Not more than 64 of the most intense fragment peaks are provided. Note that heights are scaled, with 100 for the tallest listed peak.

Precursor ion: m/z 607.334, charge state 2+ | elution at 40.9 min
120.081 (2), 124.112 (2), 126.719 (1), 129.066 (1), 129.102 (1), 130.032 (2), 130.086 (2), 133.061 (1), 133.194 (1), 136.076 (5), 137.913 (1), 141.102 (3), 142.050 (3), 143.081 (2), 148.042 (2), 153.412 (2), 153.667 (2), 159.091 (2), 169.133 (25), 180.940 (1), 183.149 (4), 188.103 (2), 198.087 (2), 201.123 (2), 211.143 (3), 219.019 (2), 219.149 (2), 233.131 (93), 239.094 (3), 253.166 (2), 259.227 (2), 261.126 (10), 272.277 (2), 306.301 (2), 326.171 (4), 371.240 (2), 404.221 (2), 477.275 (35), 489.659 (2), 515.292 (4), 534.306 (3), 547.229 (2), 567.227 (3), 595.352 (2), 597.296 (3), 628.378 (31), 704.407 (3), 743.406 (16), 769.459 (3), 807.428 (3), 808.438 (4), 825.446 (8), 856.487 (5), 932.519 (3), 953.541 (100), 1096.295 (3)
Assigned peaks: y4 (515.292) | y5 +I (628.378) | y6 +D (743.406) | y7 +I (856.487) | y8 +P (953.541) | y8(2+) (477.275) | b2 +M(ox)I (261.126) | y1-18 (129.102) | y1-17 (130.086) | a2 (233.131) | int IP-28 (183.149) | int IP (211.143) | int PID (326.171) | int PIDIR (595.352)
Possible identities:
#1 M(ox)IPIDIRPDK: 0.99
Chemical formula: C53H92N14O16S
Monoisotopic mass: 1212.6536 Da
Intensity explained: 71%
Source protein: Poly(3-hydroxyalkanoate) polymerase subunit PhaC (THSYN_06910, A0A2K8U579)
Residues: 1-10
Taxon: Candidatus Thiodictyon
Observed mass: 1212.653 Da

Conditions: Sampled organism(s): Candidatus Thiodictyon syntrophicum str. Cad16. Conditions of this sample: strain: Cad16T; genome: GCA_002813775.1; material: cells from in situ dialysis bag culture; medium: autotrophic Pfennig's medium II; setting: Lake Cadagno chemocline, in situ. Digestion was done with trypsin. Which instrument and fragmentation? Q Exactive and HCD.